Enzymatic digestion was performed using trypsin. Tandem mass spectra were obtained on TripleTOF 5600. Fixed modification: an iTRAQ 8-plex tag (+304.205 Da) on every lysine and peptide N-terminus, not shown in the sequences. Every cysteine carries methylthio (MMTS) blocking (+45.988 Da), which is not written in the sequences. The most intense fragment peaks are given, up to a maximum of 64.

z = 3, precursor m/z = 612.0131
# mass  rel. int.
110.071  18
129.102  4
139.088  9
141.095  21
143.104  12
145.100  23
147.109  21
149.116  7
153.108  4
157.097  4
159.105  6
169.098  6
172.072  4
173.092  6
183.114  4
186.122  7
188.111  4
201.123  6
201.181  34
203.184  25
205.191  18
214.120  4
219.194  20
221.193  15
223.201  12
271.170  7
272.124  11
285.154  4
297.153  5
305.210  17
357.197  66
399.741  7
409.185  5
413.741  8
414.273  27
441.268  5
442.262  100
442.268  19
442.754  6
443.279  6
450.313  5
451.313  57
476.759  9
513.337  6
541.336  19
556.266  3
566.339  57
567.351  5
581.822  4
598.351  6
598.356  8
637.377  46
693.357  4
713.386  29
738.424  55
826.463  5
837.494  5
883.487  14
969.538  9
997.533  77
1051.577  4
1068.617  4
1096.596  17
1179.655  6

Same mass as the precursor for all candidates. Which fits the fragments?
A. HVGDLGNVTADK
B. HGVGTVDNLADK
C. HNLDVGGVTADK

A fits best. Tally of matched b and y ions: 16 for A, 6 for B and 9 for C.

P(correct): 99%
Peak annotations: 110.071 imm. H, 129.102 int VG-CO, 157.097 int VG, 172.072 int GN, 173.092 int TA, 201.123 int VT, 271.170 b_2++, 272.124 int VGD, 285.154 int LGN, 305.210 whole tag, 357.197 b_4++, 413.741 b_5++, 414.273 a_1+, 442.268 b_1+, 451.313 y_1+, 513.337 a_2+, 541.336 b_2+, 566.339 y_2+, 598.356 b_3+, 637.377 y_3+, 713.386 b_4+, 738.424 y_4+, 826.463 b_5+, 837.494 y_5+, 883.487 b_6+, 969.538 a_7+, 997.533 b_7+, 1096.596 b_8+, 1179.655 b_9-H2O+